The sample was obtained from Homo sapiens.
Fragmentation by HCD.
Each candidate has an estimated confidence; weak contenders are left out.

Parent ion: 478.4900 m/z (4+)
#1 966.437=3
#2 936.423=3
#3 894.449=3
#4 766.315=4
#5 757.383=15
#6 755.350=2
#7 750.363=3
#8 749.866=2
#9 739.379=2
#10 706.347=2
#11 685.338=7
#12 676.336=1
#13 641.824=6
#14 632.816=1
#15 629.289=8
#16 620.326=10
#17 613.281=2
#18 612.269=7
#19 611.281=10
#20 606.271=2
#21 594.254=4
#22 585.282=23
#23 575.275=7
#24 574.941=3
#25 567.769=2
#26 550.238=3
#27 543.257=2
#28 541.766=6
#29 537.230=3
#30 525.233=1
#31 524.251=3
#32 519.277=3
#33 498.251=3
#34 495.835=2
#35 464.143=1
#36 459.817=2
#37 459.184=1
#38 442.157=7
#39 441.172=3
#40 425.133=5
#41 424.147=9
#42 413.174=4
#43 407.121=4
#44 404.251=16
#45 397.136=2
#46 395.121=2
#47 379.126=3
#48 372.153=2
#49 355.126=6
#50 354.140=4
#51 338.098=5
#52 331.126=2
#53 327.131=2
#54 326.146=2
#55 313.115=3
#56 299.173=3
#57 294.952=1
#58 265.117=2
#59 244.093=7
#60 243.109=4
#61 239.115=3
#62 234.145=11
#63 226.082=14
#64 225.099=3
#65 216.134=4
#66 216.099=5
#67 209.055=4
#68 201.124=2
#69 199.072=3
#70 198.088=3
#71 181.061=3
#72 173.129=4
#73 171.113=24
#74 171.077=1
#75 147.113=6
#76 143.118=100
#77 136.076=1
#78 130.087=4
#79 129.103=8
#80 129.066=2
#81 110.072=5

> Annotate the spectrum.
y1 +K (147.113), y2 +S (234.145), y4 +GL (404.251), y5 +D (519.277), y6 +T (620.326), y7 +H (757.383), y8 +H (894.449), y9++ +T (498.251), y10++ +S (541.766), y11++ +S (585.282), y12++ +L (641.824), y13++ +S (685.338), y14++ +E (749.866), b2 +GL (171.113), b3 +Q (299.173), b6 +NES (629.289), y1-H2O (129.103), y1-NH3 (130.087), y2-H2O (216.134), y7-H2O (739.379), y12-H2O++ (632.816), y13-H2O++ (676.336), b5-H2O (524.251), b5-NH3 (525.233), b6-H2O (611.281), b6-NH3 (612.269), a2 (143.118), int SL-CO (173.129), int SL (201.124), int NE-CO (216.099), int NE-H2O (226.082), int TH (239.115), int QN (243.109), int NE (244.093), int NES-H2O (313.115), int STH (326.146), int NES (331.126), int HTD (354.140), int QNE (372.153), int QNES (459.184), Imm-H (110.072), y14++ 13C (750.363)

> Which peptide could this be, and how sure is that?
GLQNESLSSTHHTDGLSK, probability 0.90

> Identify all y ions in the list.
y1, y2, y4, y5, y6, y7, y8, y9, y10, y11, y12, y13 and y14.